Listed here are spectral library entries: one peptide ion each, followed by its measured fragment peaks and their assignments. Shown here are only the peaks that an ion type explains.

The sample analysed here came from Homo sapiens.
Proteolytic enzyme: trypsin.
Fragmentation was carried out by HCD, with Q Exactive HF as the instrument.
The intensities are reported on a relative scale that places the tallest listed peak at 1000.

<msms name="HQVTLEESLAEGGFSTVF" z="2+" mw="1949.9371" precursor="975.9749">
<ions>
  <pt mz="120.081" height="1000" label="imm. F"/>
  <pt mz="166.086" height="55" label="y1"/>
  <pt mz="173.128" height="170" label="VT-CO internal"/>
  <pt mz="201.086" height="133" label="AE internal"/>
  <pt mz="201.123" height="152" label="VT internal"/>
  <pt mz="240.098" height="53" label="AEG-H2O internal"/>
  <pt mz="244.092" height="89" label="EGG internal"/>
  <pt mz="258.108" height="77" label="AEG internal"/>
  <pt mz="262.118" height="53" label="GGF internal"/>
  <pt mz="265.153" height="174" label="y2"/>
  <pt mz="266.124" height="230" label="b2"/>
  <pt mz="315.129" height="78" label="AEGG internal"/>
  <pt mz="347.182" height="60" label="b3-H2O"/>
  <pt mz="365.193" height="151" label="b3"/>
  <pt mz="391.160" height="72" label="EGGF internal"/>
  <pt mz="448.228" height="64" label="b4-H2O"/>
  <pt mz="466.238" height="69" label="b4"/>
  <pt mz="510.260" height="358" label="b9-H2O^2"/>
  <pt mz="519.264" height="188" label="b9^2"/>
  <pt mz="554.784" height="323" label="b10^2"/>
  <pt mz="561.313" height="91" label="b5-H2O"/>
  <pt mz="579.323" height="165" label="b5"/>
  <pt mz="619.304" height="127" label="b11^2"/>
  <pt mz="647.817" height="84" label="b12^2"/>
  <pt mz="667.320" height="64" label="b13-H2O^2"/>
  <pt mz="676.326" height="85" label="b13^2"/>
  <pt mz="676.825" height="89" label="b13^2+i"/>
  <pt mz="708.366" height="250" label="b6"/>
  <pt mz="837.410" height="274" label="b7"/>
  <pt mz="906.430" height="281" label="b8-H2O"/>
  <pt mz="924.443" height="286" label="b8"/>
  <pt mz="1019.510" height="271" label="b9-H2O"/>
  <pt mz="1037.523" height="395" label="b9"/>
  <pt mz="1090.550" height="100" label="b10-H2O"/>
  <pt mz="1108.562" height="499" label="b10"/>
  <pt mz="1237.599" height="376" label="b11"/>
  <pt mz="1294.626" height="119" label="b12"/>
  <pt mz="1333.639" height="67" label="b13-H2O"/>
  <pt mz="1334.627" height="79" label="b13-NH3"/>
  <pt mz="1351.642" height="424" label="b13"/>
  <pt mz="1498.719" height="117" label="b14"/>
</ions>
</msms>
Estimated probability: 0.99

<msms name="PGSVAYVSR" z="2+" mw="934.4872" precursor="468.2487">
<ions>
  <pt mz="127.086" height="198" label="a2"/>
  <pt mz="136.075" height="125" label="imm. Y"/>
  <pt mz="155.081" height="396" label="b2"/>
  <pt mz="158.092" height="50" label="y1-NH3"/>
  <pt mz="159.112" height="99" label="SV-CO internal"/>
  <pt mz="175.119" height="216" label="y1"/>
  <pt mz="187.107" height="44" label="SV internal"/>
  <pt mz="224.103" height="120" label="b3-H2O"/>
  <pt mz="235.107" height="53" label="AY internal"/>
  <pt mz="242.113" height="307" label="b3"/>
  <pt mz="245.124" height="66" label="y2-NH3"/>
  <pt mz="313.186" height="106" label="a4"/>
  <pt mz="323.171" height="83" label="b4-H2O"/>
  <pt mz="341.181" height="54" label="b4"/>
  <pt mz="361.218" height="77" label="y3"/>
  <pt mz="524.282" height="248" label="y4"/>
  <pt mz="595.318" height="626" label="y5"/>
  <pt mz="694.386" height="241" label="y6"/>
  <pt mz="781.419" height="428" label="y7"/>
  <pt mz="820.434" height="85" label="y8-H2O"/>
  <pt mz="838.439" height="1000" label="y8"/>
</ions>
</msms>
Estimated probability: 0.99

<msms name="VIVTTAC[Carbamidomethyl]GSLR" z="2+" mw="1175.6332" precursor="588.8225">
<ions>
  <pt mz="158.092" height="84" label="y1-NH3"/>
  <pt mz="175.119" height="194" label="y1"/>
  <pt mz="185.164" height="1000" label="a2"/>
  <pt mz="213.159" height="699" label="b2"/>
  <pt mz="592.285" height="180" label="y5"/>
  <pt mz="663.324" height="146" label="y6"/>
  <pt mz="764.368" height="420" label="y7"/>
  <pt mz="865.416" height="664" label="y8"/>
  <pt mz="964.486" height="803" label="y9"/>
</ions>
</msms>
Estimated probability: 0.99

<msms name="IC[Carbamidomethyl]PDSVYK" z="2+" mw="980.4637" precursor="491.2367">
<ions>
  <pt mz="129.102" height="403" label="y1-H2O"/>
  <pt mz="130.086" height="187" label="y1-NH3"/>
  <pt mz="133.043" height="136" label="imm. C(cam)"/>
  <pt mz="136.076" height="1000" label="imm. Y"/>
  <pt mz="147.112" height="261" label="y1"/>
  <pt mz="246.126" height="235" label="a2"/>
  <pt mz="274.120" height="255" label="b2"/>
  <pt mz="300.118" height="298" label="PDS internal"/>
  <pt mz="310.176" height="277" label="y2"/>
  <pt mz="399.187" height="237" label="PDSV internal"/>
  <pt mz="434.695" height="117" label="y7^2"/>
  <pt mz="496.274" height="167" label="y4"/>
  <pt mz="611.303" height="111" label="y5"/>
  <pt mz="708.354" height="811" label="y6"/>
  <pt mz="868.386" height="129" label="y7"/>
</ions>
</msms>
Estimated probability: 0.99